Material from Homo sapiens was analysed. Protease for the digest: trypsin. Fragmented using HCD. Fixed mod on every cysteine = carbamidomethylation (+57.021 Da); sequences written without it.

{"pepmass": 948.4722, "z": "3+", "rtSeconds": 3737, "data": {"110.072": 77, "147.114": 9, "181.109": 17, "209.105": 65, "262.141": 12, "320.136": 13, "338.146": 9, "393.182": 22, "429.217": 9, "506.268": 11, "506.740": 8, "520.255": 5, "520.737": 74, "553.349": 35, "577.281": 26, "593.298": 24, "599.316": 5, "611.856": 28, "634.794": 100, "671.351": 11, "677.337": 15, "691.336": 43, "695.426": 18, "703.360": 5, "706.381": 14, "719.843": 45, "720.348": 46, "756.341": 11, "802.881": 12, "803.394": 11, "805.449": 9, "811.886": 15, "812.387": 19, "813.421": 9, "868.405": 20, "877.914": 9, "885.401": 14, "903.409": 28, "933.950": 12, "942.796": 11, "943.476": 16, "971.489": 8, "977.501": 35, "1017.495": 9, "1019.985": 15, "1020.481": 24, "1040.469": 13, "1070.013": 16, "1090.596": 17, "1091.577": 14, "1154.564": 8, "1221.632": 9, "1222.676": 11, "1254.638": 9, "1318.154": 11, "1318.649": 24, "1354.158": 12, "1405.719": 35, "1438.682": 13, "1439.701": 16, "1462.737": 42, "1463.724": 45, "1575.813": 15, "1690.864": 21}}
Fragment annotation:
147.11,y1
262.14,y2
393.18,y3
506.27,y4
593.30,y5
706.38,y6
805.45,y7
977.50,y9
1090.60,y10
1221.63,y11
1405.72,y13
703.36,y13++
1462.74,y14
1575.81,y15
1690.86,y16
1318.15,y24++
209.11,b2
338.15,b3
756.34,b7
903.41,b8
1040.47,b9
520.74,b9++
577.28,b10++
634.79,b11++
691.34,b12++
1438.68,b13
719.84,b13++
811.89,b15++
933.95,b17++
1019.99,b19++
320.14,b3-H2O
520.26,b5-H2O
885.40,b8-H2O
802.88,b15-H2O++
868.41,b16-H2O++
181.11,a2
942.80,p-NH3+++
429.22,internal-PSML
110.07,immonium H
720.35,b13++ iso1
812.39,b15++ iso1
1020.48,b19++ iso1
1318.65,y24++ iso1
Candidates, best first: {"HAESIMSFHIDLGPSMLGDVLSIMDK": 0.99}
PTMs: none
Intensity explained: 77%
Backbone bonds with an ion: 19 of 25
Source protein: Cdc42 effector protein 4 (CDC42EP4, Q9H3Q1)
Residues whose order the peaks leave open: H1-A2, S4-S7, P14-S15, G18-D19